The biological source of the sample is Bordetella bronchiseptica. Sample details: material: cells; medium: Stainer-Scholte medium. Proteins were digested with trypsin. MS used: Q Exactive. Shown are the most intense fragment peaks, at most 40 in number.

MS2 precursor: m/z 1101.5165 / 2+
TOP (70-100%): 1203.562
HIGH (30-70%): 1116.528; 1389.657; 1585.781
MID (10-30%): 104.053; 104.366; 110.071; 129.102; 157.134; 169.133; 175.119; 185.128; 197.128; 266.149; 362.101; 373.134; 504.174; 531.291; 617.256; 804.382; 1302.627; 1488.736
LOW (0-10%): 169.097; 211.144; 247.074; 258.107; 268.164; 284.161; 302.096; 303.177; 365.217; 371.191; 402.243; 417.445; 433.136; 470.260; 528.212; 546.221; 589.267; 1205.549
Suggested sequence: AIMDDAPVSVSPNTSADEVQR
Confidence in the match: near certain
Chemical formula: C90H148N26O36S
Calculated mass: 2201.0270 Da
Bonds covered: 13 of 20
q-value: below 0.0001
From protein: CBS domain protein (L490_1908, A0ABR4RDF1)
Position in protein: 74-94
Measured neutral mass: 2201.018 Da
Annotated peaks: 1203.562 is y11; 1585.781 is y15; 1116.528 is y10; 1389.657 is y13; 362.101 is int MDD; 185.128 is b2; 157.134 is a2; 175.119 is y1; 169.133 is int PV-28; 531.291 is y4; 1302.627 is y12; 197.128 is int PV; 266.149 is int PVS-18; 104.053 is immonium M; 804.382 is y7; 1488.736 is y14; 617.256 is b6; 470.260 is int PVSVS; 284.161 is int PVS; 169.097 is int AP; 546.221 is b5; 303.177 is y2; 268.164 is int APV; 371.191 is int SVSP; 402.243 is y3; 528.212 is b5-18; 433.136 is int MDDA; 589.267 is a6; 247.074 is int MD; 302.096 is int DDA